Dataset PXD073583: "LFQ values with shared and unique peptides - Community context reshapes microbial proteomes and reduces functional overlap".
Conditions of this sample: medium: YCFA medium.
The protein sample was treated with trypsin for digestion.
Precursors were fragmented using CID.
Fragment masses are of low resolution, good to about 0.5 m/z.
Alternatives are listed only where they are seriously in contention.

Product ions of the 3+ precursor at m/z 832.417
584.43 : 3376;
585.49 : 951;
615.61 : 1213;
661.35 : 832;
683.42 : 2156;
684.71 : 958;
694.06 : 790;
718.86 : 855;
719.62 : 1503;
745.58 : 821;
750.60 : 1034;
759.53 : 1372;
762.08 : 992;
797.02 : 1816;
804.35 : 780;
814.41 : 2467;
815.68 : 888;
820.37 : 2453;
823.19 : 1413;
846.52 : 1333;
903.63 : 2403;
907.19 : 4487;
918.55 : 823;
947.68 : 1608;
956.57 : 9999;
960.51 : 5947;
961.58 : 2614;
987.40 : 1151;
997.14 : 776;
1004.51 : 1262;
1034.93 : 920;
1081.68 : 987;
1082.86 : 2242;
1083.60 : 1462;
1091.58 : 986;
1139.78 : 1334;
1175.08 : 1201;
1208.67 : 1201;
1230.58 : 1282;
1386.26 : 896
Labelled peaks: {"584.43": "y6", "683.42": "y7", "846.52": "y8", "903.63": "y9", "960.51": "y10", "1091.58": "y11", "1034.93": "y22²⁺", "987.40": "b10", "1230.58": "b13", "797.02": "b17²⁺", "907.19": "b19²⁺", "956.57": "b20²⁺", "1139.78": "b24²⁺", "1175.08": "b25²⁺", "694.06": "b15-H2O²⁺", "759.53": "b16-H2O²⁺", "585.49": "y6 isotope", "961.58": "y10 isotope"}
What it could be:
  VTIIDSGN[Deamidated]GESGVSSMGGYVPGVLAK - 75%